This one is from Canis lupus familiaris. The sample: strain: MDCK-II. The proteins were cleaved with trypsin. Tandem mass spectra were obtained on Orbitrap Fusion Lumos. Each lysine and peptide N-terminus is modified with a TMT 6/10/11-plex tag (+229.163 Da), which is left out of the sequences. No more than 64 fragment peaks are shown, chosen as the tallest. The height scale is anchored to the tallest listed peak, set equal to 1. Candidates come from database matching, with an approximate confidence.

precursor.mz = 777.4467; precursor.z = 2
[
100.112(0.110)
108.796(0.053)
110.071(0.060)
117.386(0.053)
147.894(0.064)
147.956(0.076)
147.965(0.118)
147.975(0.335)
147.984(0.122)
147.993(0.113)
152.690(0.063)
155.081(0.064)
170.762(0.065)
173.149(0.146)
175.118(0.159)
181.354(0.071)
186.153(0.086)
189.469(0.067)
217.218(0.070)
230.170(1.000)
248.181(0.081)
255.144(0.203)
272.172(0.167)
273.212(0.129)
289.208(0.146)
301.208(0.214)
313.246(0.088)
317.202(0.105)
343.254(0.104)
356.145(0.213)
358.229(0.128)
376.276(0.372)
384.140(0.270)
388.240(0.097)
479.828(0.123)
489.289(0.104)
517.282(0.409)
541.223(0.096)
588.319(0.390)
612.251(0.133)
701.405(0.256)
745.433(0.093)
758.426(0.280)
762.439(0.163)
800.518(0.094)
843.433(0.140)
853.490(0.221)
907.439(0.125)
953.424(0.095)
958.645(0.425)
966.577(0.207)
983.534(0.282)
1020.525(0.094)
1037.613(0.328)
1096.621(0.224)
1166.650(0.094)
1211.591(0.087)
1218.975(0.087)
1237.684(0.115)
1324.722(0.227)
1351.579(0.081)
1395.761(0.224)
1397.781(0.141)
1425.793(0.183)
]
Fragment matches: 175.118 y(1) +R; 272.172 y(2) +P; 853.490 y(9); 966.577 y(10) +L; 1037.613 y(11) +A; 1166.650 y(12) +E; 1237.684 y(13) +A; 317.202 b(1) +S; 388.240 b(2) +A; 517.282 b(3) +E; 588.319 b(4) +A; 701.405 b(5) +L; 758.426 b(6) +G; 983.534 b(9) +PGA; 1096.621 b(10) +L; 255.144 y(2)-NH3; 289.208 a(1); 489.289 a(3); 230.170 tag ion
Candidates: {"SAEALGPGALVSPR": 0.99}
Molecular formula: C65[13C]4H117N18[15N]O21
Theoretical neutral mass: 1552.8776 Da
Matched intensity: 45%
Backbone bonds with an ion: 10 of 13
Observed mass: 1552.879 Da
Residues whose order the peaks leave open: P7-A9, V11-S12